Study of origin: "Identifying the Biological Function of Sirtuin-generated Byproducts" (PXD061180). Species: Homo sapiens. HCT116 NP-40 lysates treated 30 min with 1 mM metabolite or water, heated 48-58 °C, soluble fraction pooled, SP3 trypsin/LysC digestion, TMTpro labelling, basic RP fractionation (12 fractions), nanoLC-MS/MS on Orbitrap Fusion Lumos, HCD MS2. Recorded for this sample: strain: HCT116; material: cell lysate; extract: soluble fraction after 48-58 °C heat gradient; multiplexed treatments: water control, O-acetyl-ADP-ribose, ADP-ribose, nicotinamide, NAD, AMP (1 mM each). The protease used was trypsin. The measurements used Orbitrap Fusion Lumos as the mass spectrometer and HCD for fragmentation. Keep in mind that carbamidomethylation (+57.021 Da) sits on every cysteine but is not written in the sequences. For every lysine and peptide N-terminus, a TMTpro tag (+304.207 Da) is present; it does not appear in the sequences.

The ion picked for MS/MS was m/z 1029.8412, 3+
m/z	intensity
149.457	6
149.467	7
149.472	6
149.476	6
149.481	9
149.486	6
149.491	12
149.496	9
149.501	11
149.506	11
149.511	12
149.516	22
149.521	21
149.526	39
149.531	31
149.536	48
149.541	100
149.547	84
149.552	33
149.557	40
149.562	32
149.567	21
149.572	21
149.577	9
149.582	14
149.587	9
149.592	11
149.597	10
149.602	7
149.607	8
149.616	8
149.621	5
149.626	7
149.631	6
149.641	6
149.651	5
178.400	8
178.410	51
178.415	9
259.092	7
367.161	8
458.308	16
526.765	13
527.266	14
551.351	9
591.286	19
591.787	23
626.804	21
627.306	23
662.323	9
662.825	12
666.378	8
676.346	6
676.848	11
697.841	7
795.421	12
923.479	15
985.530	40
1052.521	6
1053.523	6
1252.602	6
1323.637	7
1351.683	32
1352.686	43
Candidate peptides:
1. FVDEQEEAAAAAAEPGPDPSEVDGLLR (90%)
Modified residues: only the fixed ones; Calculated monoisotopic mass: 3086.5005 Da; Explained intensity: 18%; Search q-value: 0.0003; Taxon: Homo sapiens; Precursor neutral mass: 3086.502 Da; Residues the ladder does not order: F1-V2, E7-A8, A10-E14, P15-D18, P19-D23, G24-R27
Explained peaks: 458.308 y4; 985.530 y9; 1351.683 y13; 676.346 y13++; 551.351 b2; 666.378 b3; 795.421 b4; 923.479 b5; 1052.521 b6; 1252.602 b8; 1323.637 b9; 1053.523 b6 13C; 1352.686 y13 13C